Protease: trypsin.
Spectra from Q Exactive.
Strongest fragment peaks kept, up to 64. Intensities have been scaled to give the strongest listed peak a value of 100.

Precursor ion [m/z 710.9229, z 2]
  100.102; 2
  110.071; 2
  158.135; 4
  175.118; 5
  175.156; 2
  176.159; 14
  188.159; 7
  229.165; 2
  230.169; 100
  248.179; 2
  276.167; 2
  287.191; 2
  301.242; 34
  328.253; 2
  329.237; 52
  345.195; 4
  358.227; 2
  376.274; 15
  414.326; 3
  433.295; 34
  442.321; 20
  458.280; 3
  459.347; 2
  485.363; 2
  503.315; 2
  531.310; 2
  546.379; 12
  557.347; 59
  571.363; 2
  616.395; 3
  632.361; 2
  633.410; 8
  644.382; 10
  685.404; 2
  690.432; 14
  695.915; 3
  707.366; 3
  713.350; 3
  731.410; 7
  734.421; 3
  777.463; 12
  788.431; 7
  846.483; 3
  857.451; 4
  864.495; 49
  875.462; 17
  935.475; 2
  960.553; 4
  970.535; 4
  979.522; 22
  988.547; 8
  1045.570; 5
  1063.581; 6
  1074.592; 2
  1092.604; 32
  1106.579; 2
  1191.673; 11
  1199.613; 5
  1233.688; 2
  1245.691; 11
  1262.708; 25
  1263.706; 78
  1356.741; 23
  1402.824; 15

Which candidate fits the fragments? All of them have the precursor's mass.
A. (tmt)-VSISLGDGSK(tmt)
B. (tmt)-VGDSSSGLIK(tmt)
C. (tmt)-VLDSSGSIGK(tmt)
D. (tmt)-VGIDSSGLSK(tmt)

Choose C, (tmt)-VLDSSGSIGK(tmt). How many b and y ions match? 5 for A, 4 for B, 18 for C and 6 for D.

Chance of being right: 99%
Assigned peaks: 230.17 whole tag; 557.35 b3; 329.24 b1; 864.50 y7; 433.30 y2; 301.24 a1; 1092.60 y9; 979.52 y8; 442.32 b2; 875.46 b7; 376.27 y1; 690.43 y5; 777.46 y6; 546.38 y3; 644.38 b4; 988.55 b8; 633.41 y4; 731.41 b5; 788.43 b6; 1045.57 b9; 857.45 b7-H2O; 970.54 b8-H2O; 960.55 a8; 414.33 a2; 846.48 y7-H2O; 1074.59 y9-H2O